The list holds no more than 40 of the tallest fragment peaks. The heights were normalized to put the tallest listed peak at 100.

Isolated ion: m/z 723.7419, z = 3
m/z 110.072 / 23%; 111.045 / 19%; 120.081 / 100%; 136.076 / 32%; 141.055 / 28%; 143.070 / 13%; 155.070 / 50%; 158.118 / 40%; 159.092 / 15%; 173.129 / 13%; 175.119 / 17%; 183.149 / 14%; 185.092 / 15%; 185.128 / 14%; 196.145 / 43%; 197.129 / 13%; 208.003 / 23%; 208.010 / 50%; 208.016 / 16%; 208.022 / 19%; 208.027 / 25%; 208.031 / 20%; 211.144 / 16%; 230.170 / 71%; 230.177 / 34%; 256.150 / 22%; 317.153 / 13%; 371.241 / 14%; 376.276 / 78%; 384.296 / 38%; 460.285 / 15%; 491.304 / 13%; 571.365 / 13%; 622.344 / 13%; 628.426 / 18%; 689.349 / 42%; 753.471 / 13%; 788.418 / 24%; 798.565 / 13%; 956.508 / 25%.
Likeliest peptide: (tmt)-C(cam)IADVVSLFITVMDK(tmt) (strong)
Molecular formula: C92[13C]8H167N19[15N]2O27S2
Precursor mass error: +2.2 ppm
Intensity explained: 34%
Cleavages seen: 5 of 14
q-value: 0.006
Taxon: Homo sapiens
Matched peaks:
120.081  imm F
230.170  intact tag
376.276  y1
491.304  y2
622.344  y3
689.349  b4
788.418  b5
956.508  b7-H2O

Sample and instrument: Origin (species): Homo sapiens. Experimental condition: run type: fraction series; material: cells; fraction: 8. Peptides were produced with trypsin as the protease. The mass spectrometer used was Q Exactive HF, with HCD as the fragmentation method.